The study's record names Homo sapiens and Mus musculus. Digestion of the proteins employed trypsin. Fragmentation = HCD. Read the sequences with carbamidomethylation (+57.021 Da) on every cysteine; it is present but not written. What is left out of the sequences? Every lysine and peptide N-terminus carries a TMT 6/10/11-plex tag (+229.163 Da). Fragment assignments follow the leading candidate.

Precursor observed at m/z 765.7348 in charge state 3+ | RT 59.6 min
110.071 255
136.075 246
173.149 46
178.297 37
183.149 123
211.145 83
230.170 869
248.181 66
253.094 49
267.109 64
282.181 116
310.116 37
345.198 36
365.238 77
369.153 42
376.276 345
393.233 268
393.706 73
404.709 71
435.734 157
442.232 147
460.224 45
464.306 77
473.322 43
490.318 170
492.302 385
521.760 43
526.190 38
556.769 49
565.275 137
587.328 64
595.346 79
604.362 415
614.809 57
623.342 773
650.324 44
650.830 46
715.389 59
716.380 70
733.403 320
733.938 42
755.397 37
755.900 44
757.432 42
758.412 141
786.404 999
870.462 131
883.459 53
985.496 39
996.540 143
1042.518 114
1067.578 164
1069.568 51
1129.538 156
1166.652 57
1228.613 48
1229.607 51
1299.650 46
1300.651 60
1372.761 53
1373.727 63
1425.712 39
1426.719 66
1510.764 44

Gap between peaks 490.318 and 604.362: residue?
A residue mass of 114.043, that of asparagine (N), matches the observed gap of 114.044.

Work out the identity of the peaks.
y_1 376.28
y_2 490.32
y_3 604.36
y_4 733.40
y_5 870.46
y_5^2 435.73
y_6 985.50
y_7 1042.52
y_7^2 521.76
y_8 1129.54
y_8^2 565.28
y_9 1228.61
y_9^2 614.81
y_10 1299.65
y_10^2 650.32
y_12^2 755.40
b_1 393.23
b_2 492.30
b_3 623.34
b_4 786.40
b_5 883.46
b_6 996.54
b_7 1067.58
b_8 1166.65
y_4-H2O 715.39
y_4-NH3 716.38
a_1 365.24
a_2 464.31
a_3 595.35
a_4 758.41
internal PI-CO 183.15
internal PI 211.15
internal DH 253.09
internal HE 267.11
internal PIA 282.18
internal GDH 310.12
H immonium 110.07
Y immonium 136.08
cleaved tag 230.17
y_10^2 iso1 650.83
y_12^2 iso1 755.90
y_9 iso1 1229.61
y_10 iso1 1300.65

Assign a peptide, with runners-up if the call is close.
YVMYPIAVSGDHENNK - 0.99

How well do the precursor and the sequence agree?
Calc. m/z 765.7330, error +2.4 ppm.

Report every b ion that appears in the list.
b1, b2, b3, b4, b5, b6, b7 and b8.